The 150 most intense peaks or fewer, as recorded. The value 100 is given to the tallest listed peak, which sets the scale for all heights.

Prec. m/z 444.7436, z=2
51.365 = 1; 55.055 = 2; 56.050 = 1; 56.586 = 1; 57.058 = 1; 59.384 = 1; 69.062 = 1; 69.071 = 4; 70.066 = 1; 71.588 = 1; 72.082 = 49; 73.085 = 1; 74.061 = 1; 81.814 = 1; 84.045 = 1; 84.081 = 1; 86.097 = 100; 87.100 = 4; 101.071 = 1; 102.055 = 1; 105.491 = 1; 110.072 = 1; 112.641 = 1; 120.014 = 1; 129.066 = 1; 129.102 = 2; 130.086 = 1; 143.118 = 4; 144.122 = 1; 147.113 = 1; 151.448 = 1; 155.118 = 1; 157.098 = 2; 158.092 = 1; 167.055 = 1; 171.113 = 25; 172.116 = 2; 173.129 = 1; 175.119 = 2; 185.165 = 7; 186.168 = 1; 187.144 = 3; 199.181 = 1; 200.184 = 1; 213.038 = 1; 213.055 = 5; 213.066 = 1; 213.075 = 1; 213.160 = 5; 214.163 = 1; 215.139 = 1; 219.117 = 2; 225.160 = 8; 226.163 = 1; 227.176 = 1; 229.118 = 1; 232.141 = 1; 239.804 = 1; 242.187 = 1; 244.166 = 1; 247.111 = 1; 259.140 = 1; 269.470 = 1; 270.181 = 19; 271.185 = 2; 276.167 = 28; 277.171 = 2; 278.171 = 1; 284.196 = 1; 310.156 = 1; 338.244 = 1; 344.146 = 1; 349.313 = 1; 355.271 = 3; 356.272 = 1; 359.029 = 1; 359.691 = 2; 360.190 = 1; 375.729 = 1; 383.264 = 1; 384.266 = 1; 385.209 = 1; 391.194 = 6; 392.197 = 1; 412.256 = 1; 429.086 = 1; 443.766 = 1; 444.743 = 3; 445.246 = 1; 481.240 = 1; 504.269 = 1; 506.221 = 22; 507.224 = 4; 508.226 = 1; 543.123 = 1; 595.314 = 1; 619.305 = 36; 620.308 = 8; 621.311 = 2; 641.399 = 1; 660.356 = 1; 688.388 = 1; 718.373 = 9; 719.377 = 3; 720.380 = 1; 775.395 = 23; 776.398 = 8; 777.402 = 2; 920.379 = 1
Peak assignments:
mz,ion
175.12,y1+ +R
276.17,y2+ +T
391.19,y3+ +D
506.22,y4+ +D
619.31,y5+ +L
310.16,y5++
718.37,y6+ +V
359.69,y6++
775.40,y7+ +G
171.11,b2+ +IG
270.18,b3+ +V
383.26,b4+ +L
158.09,y1-NH3+
259.14,y2-NH3+
595.31,b6-H2O+
143.12,a2+
242.19,a3+
355.27,a4+
444.74,precursor++
129.10,internal GV-CO
157.10,internal GV
185.17,internal VL-CO
213.16,internal VL
229.12,internal LD
344.15,internal LDD
385.21,internal GVLD
72.08,Imm-V
74.06,Imm-T
86.10,Imm-L/I
73.09,Imm-V isotope
87.10,Imm-L/I isotope
144.12,a2+ isotope
172.12,b2+ isotope
186.17,internal VL-CO isotope
214.16,internal VL isotope
271.19,b3+ isotope
277.17,y2+ isotope
278.17,y2+ 2nd isotope
356.27,a4+ isotope
360.19,y6++ isotope
384.27,b4+ isotope
392.20,y3+ isotope
445.25,precursor++ isotope
507.22,y4+ isotope
508.23,y4+ 2nd isotope
620.31,y5+ isotope
621.31,y5+ 2nd isotope
719.38,y6+ isotope
720.38,y6+ 2nd isotope
776.40,y7+ isotope
777.40,y7+ 2nd isotope
Assignment: IGVLDDTR - 99%
Modifications: none
Monoisotopic mass: 887.4712 Da
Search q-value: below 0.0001
Protein's organism: Cryptococcus neoformans

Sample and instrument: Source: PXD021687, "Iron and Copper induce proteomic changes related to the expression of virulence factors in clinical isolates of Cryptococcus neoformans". organism=Cryptococcus neoformans VNI. Recorded for this sample: strain: clinical isolate 2807 (VNI); material: cytoplasmic protein extract of yeast cells; medium: minimal medium. Peptides were produced with trypsin as the protease. What were the spectra measured on? Q Exactive HF.